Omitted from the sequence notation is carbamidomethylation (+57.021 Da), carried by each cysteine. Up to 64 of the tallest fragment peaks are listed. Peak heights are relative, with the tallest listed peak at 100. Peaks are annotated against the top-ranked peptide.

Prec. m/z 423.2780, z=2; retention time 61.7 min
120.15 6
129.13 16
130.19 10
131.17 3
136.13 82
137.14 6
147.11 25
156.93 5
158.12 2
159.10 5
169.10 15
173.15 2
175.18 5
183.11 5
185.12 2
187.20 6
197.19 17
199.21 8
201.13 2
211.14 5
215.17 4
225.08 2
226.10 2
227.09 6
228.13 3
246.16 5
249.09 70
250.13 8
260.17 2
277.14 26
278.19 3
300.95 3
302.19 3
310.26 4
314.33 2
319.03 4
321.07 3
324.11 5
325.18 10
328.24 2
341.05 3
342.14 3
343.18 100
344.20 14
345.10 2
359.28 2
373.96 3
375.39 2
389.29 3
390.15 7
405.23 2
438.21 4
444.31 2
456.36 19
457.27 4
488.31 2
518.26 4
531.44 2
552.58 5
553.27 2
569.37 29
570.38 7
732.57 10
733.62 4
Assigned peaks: y1 147.11, y2 246.16, y3 343.18, y4 456.36, y5 569.37, y6 732.57, b2 277.14, b3 390.15, y1-H2O 129.13, y3-H2O 325.18, a2 249.09, Y immonium 136.13, y4+i 457.27, y5+i 570.38, y6+i 733.62
Proposed sequence: LYLLPVK (99%)
Modifications: none; Molecular formula: C43H72N8O9; Calculated mass: 844.5422 Da; Protein: Aerobic magnesium-protoporphyrin IX monomethyl ester [oxidative] cyclase (acsF, A0AAX3WH39); Location: 344-350; Protein's organism: Methylorubrum extorquens; Residues whose order the peaks leave open: none

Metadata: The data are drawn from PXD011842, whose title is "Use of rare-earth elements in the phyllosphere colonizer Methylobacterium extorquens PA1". Derived from Methylorubrum extorquens PA1. Sample details: strain: PA1; material: bacterial cells. Protease: trypsin. Fragmentation: HCD; instrument: Orbitrap Fusion. Fragment masses are of low resolution, good to about 0.5 m/z.